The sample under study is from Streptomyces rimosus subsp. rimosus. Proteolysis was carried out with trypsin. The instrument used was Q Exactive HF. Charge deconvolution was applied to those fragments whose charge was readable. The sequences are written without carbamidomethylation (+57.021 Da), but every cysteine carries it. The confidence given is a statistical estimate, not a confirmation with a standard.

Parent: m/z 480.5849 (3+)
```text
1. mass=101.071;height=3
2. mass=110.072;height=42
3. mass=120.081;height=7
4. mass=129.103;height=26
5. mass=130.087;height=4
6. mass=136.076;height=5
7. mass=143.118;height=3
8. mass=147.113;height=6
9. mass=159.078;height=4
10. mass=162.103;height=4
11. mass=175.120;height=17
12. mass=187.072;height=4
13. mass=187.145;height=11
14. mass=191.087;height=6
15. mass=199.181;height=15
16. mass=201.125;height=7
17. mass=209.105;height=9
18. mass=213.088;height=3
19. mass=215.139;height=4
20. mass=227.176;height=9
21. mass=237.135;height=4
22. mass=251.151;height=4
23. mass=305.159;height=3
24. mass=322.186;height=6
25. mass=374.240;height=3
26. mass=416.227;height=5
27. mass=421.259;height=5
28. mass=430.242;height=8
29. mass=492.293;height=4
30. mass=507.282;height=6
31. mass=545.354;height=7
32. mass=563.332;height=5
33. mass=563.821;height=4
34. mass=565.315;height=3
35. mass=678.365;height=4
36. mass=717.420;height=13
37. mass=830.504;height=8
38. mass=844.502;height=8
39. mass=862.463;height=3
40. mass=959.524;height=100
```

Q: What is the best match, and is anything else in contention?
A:
#1 TLAHQGGPDAAVFR | almost certain

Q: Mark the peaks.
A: 110.072 imm H; 175.120 y1; 187.145 a2; 120.081 imm F; 322.186 y2; 421.259 y3; 563.332 y5; 492.293 y4; 215.139 b2; 678.365 y6; 101.071 imm Q; 305.159 y2-NH3